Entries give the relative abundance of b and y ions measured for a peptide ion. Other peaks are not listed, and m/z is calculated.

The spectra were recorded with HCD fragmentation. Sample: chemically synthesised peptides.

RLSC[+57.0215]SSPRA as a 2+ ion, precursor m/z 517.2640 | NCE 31
343.209 1 y3
430.241 1 y4
472.740 3 b8++
517.255 100 b4
517.273 100 y5
604.287 1 b5
691.319 4 b6
764.336 1 y7
877.420 2 y8

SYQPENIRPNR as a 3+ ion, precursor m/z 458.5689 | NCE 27
175.119 2 y1
251.103 7 b2
271.662 1 y4++
328.204 1 y5++
379.161 2 b3
385.225 3 y6++
386.215 2 y3
449.746 3 y7++
498.273 100 y8++
562.302 52 y9++
643.834 2 y10++

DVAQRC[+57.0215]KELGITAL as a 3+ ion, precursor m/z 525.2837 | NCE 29
132.102 100 y1
203.139 64 y2
215.103 27 b2
286.140 7 b3
414.198 2 b4
494.237 2 b8++
550.779 5 b9++
570.299 24 b5
579.290 26 b10++
635.832 18 b11++
680.374 11 y12++
686.356 17 b12++
721.875 21 b13++
729.909 8 y13++
987.468 5 b8